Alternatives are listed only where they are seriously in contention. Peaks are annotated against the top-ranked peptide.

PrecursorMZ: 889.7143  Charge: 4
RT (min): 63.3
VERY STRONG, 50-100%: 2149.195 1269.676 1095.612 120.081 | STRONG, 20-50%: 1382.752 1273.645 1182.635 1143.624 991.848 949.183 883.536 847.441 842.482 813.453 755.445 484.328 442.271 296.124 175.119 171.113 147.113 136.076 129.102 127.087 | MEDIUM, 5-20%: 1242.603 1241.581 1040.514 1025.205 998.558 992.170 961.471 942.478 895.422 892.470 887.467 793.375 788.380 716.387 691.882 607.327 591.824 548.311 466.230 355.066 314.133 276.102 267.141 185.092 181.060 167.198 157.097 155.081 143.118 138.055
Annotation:
147.113 y1 +K
883.536 y8
442.271 y8^2
998.558 y9 +D
1095.612 y10 +P
548.311 y10^2
1182.635 y11 +S
591.824 y11^2
1269.676 y12 +S
1382.752 y13 +I
691.882 y13^2
2149.195 y21
1143.624 y22^2 +H
1273.645 y24^2 +ME
991.848 y28^3
171.113 b2 +IG
788.380 b15^2
129.102 y1-H2O
466.230 b5-H2O
143.118 a2
127.087 internal GP-CO
155.081 internal GP
157.097 internal PS-CO
185.092 internal PS
296.124 internal PSE-H2O
314.133 internal PSE
Best match: IGPSEVENALMEHPAVVETAVISSPDPVRGEVVK 90%
Modified residues: none; Elemental formula: C155H255N41O52S; Precursor mass error: -0.3 ppm; Bond coverage: 13 of 33; Protein: Acyl-coenzyme A synthetase ACSM2A, mitochondrial (ACSM2A, Q08AH3); Precursor neutral mass: 3554.828 Da

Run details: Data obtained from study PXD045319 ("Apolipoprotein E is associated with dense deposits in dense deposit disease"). The analysed material came from Homo sapiens. Experimental condition: material: laser-microdissected glomeruli (FFPE kidney biopsy). Digest: trypsin.